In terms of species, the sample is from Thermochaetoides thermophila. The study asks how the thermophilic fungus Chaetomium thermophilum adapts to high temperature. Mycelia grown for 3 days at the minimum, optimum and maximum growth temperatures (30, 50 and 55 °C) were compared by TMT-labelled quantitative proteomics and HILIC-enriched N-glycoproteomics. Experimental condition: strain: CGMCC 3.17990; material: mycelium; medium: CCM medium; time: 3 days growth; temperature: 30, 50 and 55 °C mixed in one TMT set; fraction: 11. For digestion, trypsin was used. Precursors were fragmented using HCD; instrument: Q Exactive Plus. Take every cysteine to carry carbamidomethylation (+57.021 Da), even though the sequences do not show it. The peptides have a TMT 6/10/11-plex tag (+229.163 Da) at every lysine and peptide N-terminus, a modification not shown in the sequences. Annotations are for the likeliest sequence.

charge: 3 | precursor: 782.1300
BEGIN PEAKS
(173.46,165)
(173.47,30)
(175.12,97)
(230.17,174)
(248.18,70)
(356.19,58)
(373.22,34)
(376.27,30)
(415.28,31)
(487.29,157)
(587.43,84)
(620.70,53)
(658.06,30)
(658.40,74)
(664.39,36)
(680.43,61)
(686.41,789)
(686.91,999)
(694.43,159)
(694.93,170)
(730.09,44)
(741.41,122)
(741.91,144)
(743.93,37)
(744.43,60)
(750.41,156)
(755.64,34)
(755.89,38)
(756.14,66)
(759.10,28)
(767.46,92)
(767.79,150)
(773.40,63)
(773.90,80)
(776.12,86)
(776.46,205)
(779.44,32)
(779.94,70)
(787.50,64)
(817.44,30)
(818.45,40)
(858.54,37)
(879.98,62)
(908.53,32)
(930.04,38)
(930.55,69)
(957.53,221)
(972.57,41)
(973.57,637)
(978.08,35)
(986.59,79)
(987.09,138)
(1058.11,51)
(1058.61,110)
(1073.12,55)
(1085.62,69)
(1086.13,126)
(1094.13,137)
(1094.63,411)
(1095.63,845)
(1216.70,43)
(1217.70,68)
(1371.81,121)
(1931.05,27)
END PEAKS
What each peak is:
686.91,y11 2+ M+1
686.41,y11 2+
973.57,b5
957.53,y9
776.46,parent-NH3 3+
230.17,intact tag
694.93,b7 2+ M+1
694.43,b7 2+
487.29,b5 2+
987.09,b13 2+ M+1
1371.81,y11
175.12,y1
776.12,parent-H2O 3+
587.43,b1
986.59,b13 2+
930.55,b12 2+ M+1
787.50,b3
744.43,y12 2+ M+1
356.19,y3-NH3
930.04,b12 2+
743.93,y12 2+
858.54,b4
373.22,y3
779.44,y13 2+
Call: KAEAN(deam)GKPATTTLPTR
ID confidence: 99%
Chemical formula: C94[13C]12H181N24[15N]3O31; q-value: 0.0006; Organism: Chaetomium thermophilum; Neutral mass: 2343.368 Da; Residues whose order the peaks leave open: A2-E3, G6-K7, P8-T12, P14-T15